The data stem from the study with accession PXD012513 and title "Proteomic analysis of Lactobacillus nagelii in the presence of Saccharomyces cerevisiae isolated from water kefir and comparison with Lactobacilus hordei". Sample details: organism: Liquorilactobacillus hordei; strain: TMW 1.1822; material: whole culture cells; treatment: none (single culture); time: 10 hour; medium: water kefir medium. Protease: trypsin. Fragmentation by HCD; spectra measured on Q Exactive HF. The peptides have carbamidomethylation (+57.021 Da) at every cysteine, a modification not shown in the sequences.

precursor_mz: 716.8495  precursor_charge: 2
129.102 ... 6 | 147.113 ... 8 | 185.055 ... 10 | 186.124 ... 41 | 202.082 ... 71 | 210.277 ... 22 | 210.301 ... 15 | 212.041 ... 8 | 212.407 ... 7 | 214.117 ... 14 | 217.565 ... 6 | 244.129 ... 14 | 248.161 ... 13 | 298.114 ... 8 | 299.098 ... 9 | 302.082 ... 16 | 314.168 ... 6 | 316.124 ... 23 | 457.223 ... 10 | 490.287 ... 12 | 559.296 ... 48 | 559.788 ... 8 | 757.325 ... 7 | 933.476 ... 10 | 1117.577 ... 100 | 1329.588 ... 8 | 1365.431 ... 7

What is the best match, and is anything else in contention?
* NSNPSDQTVEITK | 0.99

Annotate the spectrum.
y1+ 147.11 | y2+ 248.16 | y4+ 490.29 | y8+ 933.48 | y10+ 1117.58 | y10++ 559.30 | b2+ 202.08 | b3+ 316.12 | y1-H2O+ 129.10 | b2-NH3+ 185.06 | b3-H2O+ 298.11 | b3-NH3+ 299.10

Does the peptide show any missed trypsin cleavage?
It has none.

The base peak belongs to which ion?
m/z 1117.577 is due to y10+, that is, the last 10 residues (PSDQTVEITK), charge 1+.

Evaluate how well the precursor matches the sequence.
Theoretical m/z 716.8494; mass error +0.2 ppm.